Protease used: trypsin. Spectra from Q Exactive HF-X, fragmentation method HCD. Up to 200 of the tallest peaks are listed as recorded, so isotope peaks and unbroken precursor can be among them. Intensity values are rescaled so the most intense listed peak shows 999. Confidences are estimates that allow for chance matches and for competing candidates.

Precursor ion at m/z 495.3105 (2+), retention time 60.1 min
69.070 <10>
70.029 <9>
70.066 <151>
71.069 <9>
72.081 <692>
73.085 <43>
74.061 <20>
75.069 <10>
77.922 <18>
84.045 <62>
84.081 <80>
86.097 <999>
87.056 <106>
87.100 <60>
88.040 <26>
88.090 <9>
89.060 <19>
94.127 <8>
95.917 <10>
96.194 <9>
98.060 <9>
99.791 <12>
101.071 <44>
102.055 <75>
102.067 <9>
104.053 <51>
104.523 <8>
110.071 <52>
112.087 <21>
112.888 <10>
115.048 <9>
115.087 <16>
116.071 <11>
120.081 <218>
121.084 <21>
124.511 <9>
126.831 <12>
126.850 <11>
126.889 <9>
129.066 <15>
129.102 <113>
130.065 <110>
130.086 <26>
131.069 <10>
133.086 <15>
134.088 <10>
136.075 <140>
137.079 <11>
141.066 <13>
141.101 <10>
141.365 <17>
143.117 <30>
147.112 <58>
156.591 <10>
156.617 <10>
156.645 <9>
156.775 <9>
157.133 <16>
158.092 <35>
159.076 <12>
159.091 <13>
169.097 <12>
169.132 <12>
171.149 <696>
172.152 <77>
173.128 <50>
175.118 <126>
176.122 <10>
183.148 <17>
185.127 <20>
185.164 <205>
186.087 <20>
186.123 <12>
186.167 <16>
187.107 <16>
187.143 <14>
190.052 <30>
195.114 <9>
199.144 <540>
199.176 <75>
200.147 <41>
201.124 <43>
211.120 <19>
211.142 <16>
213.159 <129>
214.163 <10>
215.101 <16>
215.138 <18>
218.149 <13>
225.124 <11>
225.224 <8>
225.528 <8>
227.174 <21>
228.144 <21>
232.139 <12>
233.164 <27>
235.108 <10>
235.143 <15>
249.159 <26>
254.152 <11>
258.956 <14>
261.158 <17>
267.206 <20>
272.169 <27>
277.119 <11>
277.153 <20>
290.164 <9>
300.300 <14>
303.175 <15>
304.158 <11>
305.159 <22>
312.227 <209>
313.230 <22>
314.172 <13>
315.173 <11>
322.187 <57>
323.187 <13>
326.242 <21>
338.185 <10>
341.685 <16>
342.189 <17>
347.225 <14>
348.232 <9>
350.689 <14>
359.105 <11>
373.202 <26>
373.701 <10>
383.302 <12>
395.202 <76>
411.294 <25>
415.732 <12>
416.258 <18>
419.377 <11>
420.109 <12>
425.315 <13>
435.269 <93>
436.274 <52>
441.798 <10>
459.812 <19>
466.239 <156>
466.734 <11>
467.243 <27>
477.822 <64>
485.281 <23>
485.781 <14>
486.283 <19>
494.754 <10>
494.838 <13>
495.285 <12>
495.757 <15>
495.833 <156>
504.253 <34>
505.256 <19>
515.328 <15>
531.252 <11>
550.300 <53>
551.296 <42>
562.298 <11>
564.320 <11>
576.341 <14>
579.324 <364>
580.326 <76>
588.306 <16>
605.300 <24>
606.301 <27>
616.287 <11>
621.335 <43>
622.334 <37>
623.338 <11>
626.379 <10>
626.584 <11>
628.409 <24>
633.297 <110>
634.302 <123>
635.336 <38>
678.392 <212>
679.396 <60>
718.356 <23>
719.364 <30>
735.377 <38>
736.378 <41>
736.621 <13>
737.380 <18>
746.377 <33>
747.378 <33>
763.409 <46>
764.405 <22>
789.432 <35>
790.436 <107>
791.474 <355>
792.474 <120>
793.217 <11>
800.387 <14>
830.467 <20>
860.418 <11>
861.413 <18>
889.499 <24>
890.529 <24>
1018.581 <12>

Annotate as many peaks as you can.
y2 338.185, y3 395.202, y4 466.239, y5 579.324, y5++ 290.164, y6 678.392, y7 791.474, b2 199.144, b3 312.227, b4 411.294, y5-NH3 562.298, a2 171.149, a4 383.302, int(AG-CO) 101.071, int(AG) 129.066, int(LA-CO) 157.133, int(LA) 185.127, int(VL-CO) 185.164, int(VL) 213.159, int(LVL) 326.242, imm. V 72.081, imm. L/I 86.097, imm. R-NH3 112.087, imm. Y 136.075, imm. V isotope 73.085, imm. L/I isotope 87.100, imm. Y isotope 137.079, a2 isotope 172.152, int(VL-CO) isotope 186.167, b2 isotope 200.147, int(VL) isotope 214.163, b3 isotope 313.230, y4 isotope 467.243, y5 isotope 580.326, y6 isotope 679.396, y7 isotope 792.474

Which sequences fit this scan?
VVLVLAGRY, 99%